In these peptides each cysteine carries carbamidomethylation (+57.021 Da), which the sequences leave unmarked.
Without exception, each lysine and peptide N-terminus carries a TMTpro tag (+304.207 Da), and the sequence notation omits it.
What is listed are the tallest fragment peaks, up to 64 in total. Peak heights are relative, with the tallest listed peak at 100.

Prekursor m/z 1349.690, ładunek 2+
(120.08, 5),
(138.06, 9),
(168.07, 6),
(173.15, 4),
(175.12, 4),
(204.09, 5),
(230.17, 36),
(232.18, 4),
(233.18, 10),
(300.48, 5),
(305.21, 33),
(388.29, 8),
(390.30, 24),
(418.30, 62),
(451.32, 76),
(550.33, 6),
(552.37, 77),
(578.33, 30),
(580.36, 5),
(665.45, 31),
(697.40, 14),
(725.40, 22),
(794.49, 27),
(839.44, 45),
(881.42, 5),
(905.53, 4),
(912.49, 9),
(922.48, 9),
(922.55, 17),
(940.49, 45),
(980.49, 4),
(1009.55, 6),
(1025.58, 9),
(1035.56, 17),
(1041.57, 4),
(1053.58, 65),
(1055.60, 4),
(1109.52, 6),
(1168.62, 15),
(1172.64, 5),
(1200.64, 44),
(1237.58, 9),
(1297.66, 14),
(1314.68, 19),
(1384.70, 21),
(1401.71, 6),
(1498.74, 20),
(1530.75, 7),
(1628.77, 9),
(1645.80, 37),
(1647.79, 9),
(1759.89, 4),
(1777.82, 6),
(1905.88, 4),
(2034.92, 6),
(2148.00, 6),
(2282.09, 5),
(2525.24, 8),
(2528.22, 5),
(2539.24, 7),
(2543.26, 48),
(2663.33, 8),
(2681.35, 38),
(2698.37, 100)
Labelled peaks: precursor 2698.37, y2 552.37, y1 451.32, b6 1053.58, b1 418.30, b4 839.44, b5 940.49, b7 1200.64, b11 1645.80, cleaved tag 305.21, y3 665.45, b2 578.33, y4 794.49, a1 390.30, b3 725.40, y9 1384.70, y10 1498.74, b8 1314.68, y5 922.55, b6-H2O 1035.56, y7 1168.62, y8 1297.66, a3 697.40, a5 912.49, b11-NH3 1628.77, a6 1025.58, b5-H2O 922.48, b10 1530.75, b9 1401.71, a2 550.33, a7 1172.64, immonium F 120.08, y5-NH3 905.53
First choice: LCFNTLFNSEDMQEITK - firm, 99%
Calculated monoisotopic mass: 2697.3639 Da
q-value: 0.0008
Taxon: Python bivittatus

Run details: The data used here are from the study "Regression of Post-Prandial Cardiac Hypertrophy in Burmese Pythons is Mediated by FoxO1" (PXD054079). Species of origin: Python bivittatus. Experimental condition: material: heart ventricle tissue; mixed: pooled feeding timepoints (TMT multiplex). The protease here was trypsin. Mass spectrometer: Q Exactive HF-X. These are deconvoluted peaks, so an ion of higher charge, the precursor included, can appear at its 1+ m/z.